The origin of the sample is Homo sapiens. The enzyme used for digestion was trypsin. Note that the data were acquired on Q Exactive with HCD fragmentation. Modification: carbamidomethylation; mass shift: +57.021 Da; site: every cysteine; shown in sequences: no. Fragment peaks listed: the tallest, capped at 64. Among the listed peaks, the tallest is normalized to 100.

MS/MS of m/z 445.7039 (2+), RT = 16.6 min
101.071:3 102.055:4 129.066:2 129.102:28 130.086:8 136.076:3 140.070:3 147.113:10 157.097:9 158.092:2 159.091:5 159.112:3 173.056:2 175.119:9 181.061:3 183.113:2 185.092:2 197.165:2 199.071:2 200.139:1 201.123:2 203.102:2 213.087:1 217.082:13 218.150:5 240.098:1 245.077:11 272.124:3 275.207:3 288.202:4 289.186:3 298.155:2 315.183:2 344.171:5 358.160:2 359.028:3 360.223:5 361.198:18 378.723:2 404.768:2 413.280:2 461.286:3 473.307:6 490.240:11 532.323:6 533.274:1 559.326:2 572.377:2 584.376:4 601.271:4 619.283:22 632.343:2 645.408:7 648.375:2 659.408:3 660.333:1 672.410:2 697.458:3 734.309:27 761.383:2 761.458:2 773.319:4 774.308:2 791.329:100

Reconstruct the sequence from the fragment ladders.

The precursor, m/z 445.7039 with charge state 2+, has neutral mass 889.393 Da.

y ions: C-terminus first, starting mass water plus a proton (19.018):
y1 175.119: +156.101 = R
y2 361.198: +186.079 = W
y3 490.240: +129.042 = E
y4 619.283: +129.043 = E
y5 734.309: +115.026 = D
y6 791.329: +57.020 = G
From the final y ion to the whole peptide (MH+): 99.07 = V

With a proton (1.007) as the starting point, the b ladder from the N-terminus reads:
b(n) 157.097: +156.090 = a gap consistent with R, or G + V
b(n) 272.124: +115.027 = D

Peptide matched to the spectrum: VGDEEWR, computed mass 889.393 Da.

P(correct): 0.99
Marked peaks:
- 102.055: imm E
- 129.102: a2
- 157.097: b2
- 158.092: y1-NH3
- 159.091: imm W
- 173.056: int(GD)
- 175.119: y1
- 217.082: int(DE-CO)
- 245.077: int(DE)
- 272.124: b3
- 344.171: y2-NH3
- 361.198: y2
- 490.240: y3
- 601.271: y4-H2O
- 619.283: y4
- 734.309: y5
- 773.319: y6-H2O
- 774.308: y6-NH3
- 791.329: y6
Likely co-fragmented peptide: KLM[+15.9949]VALAK [z=2] - y1 147.113, y2 218.150, b5 559.326, y6 648.375, b6 672.410, y7 761.458